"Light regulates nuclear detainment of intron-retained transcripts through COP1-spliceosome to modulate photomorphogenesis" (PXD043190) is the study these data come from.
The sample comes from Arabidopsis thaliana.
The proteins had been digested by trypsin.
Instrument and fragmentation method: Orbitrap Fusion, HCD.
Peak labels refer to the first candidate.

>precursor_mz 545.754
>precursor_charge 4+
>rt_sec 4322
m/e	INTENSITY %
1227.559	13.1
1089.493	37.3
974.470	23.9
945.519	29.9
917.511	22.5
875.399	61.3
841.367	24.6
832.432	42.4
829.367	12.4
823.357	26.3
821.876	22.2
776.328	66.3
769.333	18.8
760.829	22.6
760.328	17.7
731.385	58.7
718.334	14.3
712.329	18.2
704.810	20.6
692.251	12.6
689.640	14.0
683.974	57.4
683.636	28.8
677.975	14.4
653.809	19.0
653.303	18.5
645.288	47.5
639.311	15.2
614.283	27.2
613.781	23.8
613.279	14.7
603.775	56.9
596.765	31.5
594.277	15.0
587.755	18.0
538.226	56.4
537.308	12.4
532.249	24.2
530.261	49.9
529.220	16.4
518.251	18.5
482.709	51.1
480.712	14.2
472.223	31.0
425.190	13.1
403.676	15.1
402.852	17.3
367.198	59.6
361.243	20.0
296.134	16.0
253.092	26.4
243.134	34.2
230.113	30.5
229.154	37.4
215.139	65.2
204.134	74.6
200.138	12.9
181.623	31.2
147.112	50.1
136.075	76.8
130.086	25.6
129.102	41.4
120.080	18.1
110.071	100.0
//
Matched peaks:
| m/z | ion |
|---|---|
| 110.07 | imm(H) |
| 129.10 | y1-18 |
| 130.09 | y1-17 |
| 136.08 | imm(Y) |
| 147.11 | y1 |
| 204.13 | y2 |
| 215.14 | a2 |
| 243.13 | b2 |
| 253.09 | internal-HD |
| 296.13 | internal-TGH |
| 367.20 | y3 |
| 402.85 | b11^3+ |
| 530.26 | y4 |
| 603.78 | b11^2+ |
| 613.78 | y10^2+ |
| 614.28 | y10^2+ iso1 |
| 645.29 | y5 |
| 653.30 | b12^2+ |
| 653.81 | b12^2+ iso1 |
| 689.64 | y18^3+ |
| 712.33 | y12-17^2+ |
| 776.33 | y6 |
| 821.88 | y14^2+ |
| 823.36 | b8-18 |
| 841.37 | b8 |
| 875.40 | y7 |
| 974.47 | y8 |
| 1089.49 | y9 |
Candidate: IETGHSDTIHDVVMDYYGK
ID confidence: 0.99
Chemical formula: C95H142N24O33S
Theoretical neutral mass: 2178.9892 Da
Explained intensity: 56%
Bond coverage: 14 of 18
Protein: Protein transport protein SEC13 homolog A (SEC13A, Q9SRI1)
Precursor neutral mass: 2178.987 Da